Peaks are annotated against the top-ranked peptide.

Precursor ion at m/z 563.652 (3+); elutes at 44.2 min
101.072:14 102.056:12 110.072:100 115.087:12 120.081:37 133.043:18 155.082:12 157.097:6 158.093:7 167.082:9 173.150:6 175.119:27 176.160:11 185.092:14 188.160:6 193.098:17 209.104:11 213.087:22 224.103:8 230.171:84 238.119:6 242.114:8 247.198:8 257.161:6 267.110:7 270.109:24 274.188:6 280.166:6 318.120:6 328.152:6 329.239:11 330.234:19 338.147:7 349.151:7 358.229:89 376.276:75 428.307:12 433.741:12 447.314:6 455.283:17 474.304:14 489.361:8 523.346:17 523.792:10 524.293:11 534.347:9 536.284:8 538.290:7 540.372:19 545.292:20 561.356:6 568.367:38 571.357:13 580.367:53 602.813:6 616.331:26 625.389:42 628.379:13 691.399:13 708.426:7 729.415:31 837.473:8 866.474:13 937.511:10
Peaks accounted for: y1+ +K[TMT6plex] at 376.276; y2+ +F at 523.346; y3+ +G at 580.367; y4+ +Q at 708.426; b1+ +[TMT6plex]-Q at 358.229; b2+ +P at 455.283; b3+ +L at 568.367; b4+ +G at 625.389; b6+ +PD at 837.473; y4-NH3+ at 691.399; a1+ at 330.234; a3+ at 540.372; internal-GPD at 270.109; imm. Q at 101.072; imm. F at 120.081; tag ion at 230.171
Ranking:
* [TMT6plex]-QPLGPDGSQGFK[TMT6plex] (prob. 0.99)
Modifications: a TMT 6/10/11-plex tag on the N-terminus and a TMT 6/10/11-plex tag on K12 | Elemental formula: C70[13C]8H123N17[15N]2O22 | Theoretical neutral mass: 1687.9299 Da | Share of listed intensity explained: 47% | Bonds covered: 9 of 11 | Organism: Mus musculus | Precursor neutral mass: 1687.934 Da | Residues whose order the peaks leave open: P5-D6, G7-S8

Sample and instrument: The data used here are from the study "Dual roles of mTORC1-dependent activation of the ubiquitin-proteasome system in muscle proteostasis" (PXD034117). This one is from Mus musculus. Experimental condition: material: skeletal muscle. Digestion protease: trypsin. Instrument | Q Exactive HF.